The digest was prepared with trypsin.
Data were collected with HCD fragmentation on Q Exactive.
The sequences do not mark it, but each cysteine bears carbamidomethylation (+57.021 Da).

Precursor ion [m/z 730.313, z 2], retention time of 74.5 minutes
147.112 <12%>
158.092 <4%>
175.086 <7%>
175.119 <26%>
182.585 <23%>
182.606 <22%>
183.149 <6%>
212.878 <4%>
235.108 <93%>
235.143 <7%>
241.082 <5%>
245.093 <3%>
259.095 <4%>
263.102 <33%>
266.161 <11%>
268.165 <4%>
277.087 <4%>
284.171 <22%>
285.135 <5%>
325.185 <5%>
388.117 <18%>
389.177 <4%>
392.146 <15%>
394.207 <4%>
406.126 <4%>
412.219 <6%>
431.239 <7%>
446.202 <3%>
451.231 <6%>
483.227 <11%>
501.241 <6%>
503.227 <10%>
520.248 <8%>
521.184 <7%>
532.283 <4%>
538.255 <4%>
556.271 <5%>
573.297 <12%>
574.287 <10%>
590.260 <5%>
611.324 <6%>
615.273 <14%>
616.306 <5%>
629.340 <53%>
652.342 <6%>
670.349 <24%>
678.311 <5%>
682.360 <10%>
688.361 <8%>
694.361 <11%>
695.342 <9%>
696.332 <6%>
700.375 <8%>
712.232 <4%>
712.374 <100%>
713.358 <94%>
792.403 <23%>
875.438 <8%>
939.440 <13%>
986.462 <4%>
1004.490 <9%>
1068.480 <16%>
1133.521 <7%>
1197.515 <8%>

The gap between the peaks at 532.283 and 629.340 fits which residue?
The gap equals 97.057 and corresponds to proline (P), which has a residue mass of 97.053.

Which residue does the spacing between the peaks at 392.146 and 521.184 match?
A difference of 129.038 is observed; it matches glutamate (E), residue mass 129.043.

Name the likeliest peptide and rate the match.
DFEEM(+15.99)YPTFHK
Reliability: confident, 99%

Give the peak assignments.
| m/z | ion |
|---|---|
| 147.112 | y1 |
| 235.108 | a2 |
| 245.093 | b2-H2O |
| 263.102 | b2 |
| 266.161 | y2-H2O |
| 284.171 | y2 |
| 388.117 | internal-EEM(+15.99)-H2O |
| 392.146 | b3 |
| 406.126 | internal-EEM(+15.99) |
| 431.239 | y3 |
| 521.184 | b4 |
| 532.283 | y4 |
| 590.260 | y9-H2O 2+ |
| 611.324 | y5-H2O |
| 629.340 | y5 |
| 792.403 | y6 |
| 875.438 | y7-CH4SO |
| 939.440 | y7 |
| 1068.480 | y8 |
| 1133.521 | y9-CH4SO |
| 1197.515 | y9 |

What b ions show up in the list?
b2, b3 and b4.